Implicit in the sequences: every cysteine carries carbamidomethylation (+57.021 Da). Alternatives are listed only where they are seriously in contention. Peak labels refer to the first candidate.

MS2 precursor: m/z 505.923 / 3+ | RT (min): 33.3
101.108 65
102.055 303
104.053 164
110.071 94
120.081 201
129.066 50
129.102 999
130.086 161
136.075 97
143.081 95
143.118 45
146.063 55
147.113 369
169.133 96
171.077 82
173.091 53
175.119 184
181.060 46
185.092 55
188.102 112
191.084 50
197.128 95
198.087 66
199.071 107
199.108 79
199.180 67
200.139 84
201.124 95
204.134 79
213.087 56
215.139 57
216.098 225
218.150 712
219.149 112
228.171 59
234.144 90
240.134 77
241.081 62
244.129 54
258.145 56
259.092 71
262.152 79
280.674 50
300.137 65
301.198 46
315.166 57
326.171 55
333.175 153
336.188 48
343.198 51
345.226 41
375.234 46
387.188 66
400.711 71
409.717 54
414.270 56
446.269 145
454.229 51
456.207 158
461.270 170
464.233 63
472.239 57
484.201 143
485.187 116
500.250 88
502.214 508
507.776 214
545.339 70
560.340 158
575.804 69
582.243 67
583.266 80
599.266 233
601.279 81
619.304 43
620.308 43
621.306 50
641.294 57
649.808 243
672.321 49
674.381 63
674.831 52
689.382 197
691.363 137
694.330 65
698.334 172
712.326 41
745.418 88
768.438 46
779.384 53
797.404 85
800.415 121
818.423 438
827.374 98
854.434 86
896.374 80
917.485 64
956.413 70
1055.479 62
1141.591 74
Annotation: 129.102 is y(1)-H2O, 218.150 is y(2), 502.214 is b(4), 818.423 is y(7), 147.113 is y(1), 102.055 is E immonium, 649.808 is b(11)(2+), 599.266 is b(5), 507.776 is y(9)(2+), 689.382 is y(6), 698.334 is b(6), 461.270 is y(4), 130.086 is y(1)-NH3, 560.340 is y(5), 333.175 is y(3), 484.201 is b(4)-H2O, 800.415 is y(7)-H2O, 485.187 is b(4)-NH3, 827.374 is b(7), 169.133 is int(PV-CO), 201.124 is y(2)-NH3, 197.128 is int(PV), 500.250 is prec-NH3(3+), 200.139 is y(2)-H2O, 240.134 is b(2)-H2O, 400.711 is y(7)-H2O(2+), 259.092 is int(EE), 956.413 is b(8), 582.243 is b(5)-NH3, 387.188 is b(3), 101.108 is a(1), 694.330 is y(12)(2+), 300.137 is b(5)(2+), 917.485 is y(8), 241.081 is int(EE-H2O), 1055.479 is b(9), 228.171 is int(VK), 472.239 is int(EVKD), 315.166 is y(3)-H2O, 641.294 is b(11)-NH3(2+), 258.145 is b(2), 213.087 is int(DP), 185.092 is b(3)-H2O(2+), 326.171 is int(PVE), 244.129 is int(KD), 409.717 is y(7)(2+), 343.198 is int(VKD), 280.674 is y(5)(2+), 336.188 is y(6)-H2O(2+)
Likeliest peptide: KEEDPVEEVKDAK - 99%
Modifications: none
Calculated mass: 1514.7464 Da
Explained intensity: 64%
Bond coverage: 12 of 12
Order not shown by the fragments: none

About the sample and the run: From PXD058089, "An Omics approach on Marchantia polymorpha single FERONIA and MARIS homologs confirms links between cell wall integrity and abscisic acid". The sample was prepared from Marchantia polymorpha. Sample details: run type: fraction series; material: thallus with rhizoids; pooled conditions: Tak-1, Tak-2, Mpfer-1, Mpmri-1; extract: strong cation exchange fractionation; fraction: SCX fraction 6. The proteins had been digested by trypsin. Peptides were fragmented with HCD and the spectra were recorded on Q Exactive Plus.